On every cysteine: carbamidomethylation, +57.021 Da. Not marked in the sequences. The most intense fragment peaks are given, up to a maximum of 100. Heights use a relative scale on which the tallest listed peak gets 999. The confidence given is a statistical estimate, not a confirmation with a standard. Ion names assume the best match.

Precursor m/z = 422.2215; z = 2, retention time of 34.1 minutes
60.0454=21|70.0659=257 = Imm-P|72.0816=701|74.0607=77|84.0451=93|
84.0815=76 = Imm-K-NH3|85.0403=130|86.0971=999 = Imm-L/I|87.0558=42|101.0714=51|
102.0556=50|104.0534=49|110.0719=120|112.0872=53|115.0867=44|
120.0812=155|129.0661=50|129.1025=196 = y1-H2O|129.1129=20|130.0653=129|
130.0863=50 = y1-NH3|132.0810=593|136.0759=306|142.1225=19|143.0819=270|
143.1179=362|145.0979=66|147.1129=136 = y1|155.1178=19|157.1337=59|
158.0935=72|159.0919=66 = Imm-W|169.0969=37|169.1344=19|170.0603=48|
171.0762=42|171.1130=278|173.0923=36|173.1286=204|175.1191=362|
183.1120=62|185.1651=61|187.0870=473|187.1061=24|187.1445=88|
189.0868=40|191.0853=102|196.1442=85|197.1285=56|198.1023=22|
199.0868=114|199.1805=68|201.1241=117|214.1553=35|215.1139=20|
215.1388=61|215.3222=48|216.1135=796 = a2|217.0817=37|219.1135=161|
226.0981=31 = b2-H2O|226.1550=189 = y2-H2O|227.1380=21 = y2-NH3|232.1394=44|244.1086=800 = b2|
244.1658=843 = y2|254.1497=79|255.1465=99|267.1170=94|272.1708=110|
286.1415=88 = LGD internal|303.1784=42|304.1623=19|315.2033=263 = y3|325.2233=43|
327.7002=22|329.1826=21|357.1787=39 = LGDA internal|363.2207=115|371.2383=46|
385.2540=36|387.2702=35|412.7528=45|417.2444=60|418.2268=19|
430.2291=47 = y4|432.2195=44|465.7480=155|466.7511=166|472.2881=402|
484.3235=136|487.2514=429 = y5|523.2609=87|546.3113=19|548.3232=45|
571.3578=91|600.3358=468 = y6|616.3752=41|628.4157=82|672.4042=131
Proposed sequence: GWLGDAPK
Reliability: 0.99
Precursor error: -0.2 ppm
Explained intensity: 40%
Bonds covered: 6 of 7
From protein: 4-hydroxy-tetrahydrodipicolinate reductase (dapB, Q0RDT3)
Species: Frankia alni
Precursor neutral mass: 842.428 Da
Order not fixed by the main ion series: G1-W2
Probable second peptide in the scan: VATVSLPR (2+, m/z 421.76): b2 171.1130, y1 175.1191, y2 272.1708, y3 385.2540, y4 472.2881, y5 571.3578, y6 672.4042

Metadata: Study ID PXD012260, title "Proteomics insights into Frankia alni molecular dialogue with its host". The sample is from Frankia alni ACN14a. Proteins briefly run into SDS-PAGE, excised as a single band, trypsin-digested; peptides analysed by nanoLC-MS/MS on a Q Exactive HF. Conditions of this sample: strain: ACN14a. Peptides were produced with trypsin as the protease.